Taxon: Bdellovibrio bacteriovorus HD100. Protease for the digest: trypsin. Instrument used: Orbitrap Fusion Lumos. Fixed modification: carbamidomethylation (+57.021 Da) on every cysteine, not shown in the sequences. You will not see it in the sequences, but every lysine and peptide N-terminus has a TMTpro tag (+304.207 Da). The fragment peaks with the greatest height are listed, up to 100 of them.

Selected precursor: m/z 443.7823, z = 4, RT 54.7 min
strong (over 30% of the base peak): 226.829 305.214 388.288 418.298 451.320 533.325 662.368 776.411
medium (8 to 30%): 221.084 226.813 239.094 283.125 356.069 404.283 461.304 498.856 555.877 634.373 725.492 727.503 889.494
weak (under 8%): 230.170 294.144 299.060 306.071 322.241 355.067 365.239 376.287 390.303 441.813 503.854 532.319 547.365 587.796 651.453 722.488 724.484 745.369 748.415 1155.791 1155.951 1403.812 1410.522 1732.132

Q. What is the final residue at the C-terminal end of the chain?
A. K (lysine).

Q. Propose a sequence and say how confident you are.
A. LDENLKK
Estimated confidence: high

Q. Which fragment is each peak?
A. 451.320 = y1; 305.214 = cleaved tag; 533.325 = b2; 776.411 = b4; 662.368 = b3; 418.298 = b1; 498.856 = y3(2+); 889.494 = b5; 555.877 = y4(2+); 634.373 = a3; 748.415 = a4; 390.303 = a1; 547.365 = y4-NH3(2+)

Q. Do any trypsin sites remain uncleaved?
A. 1 missed: after K6.

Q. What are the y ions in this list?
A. y1, y3 and y4.

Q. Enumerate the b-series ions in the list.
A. b1, b2, b3, b4 and b5.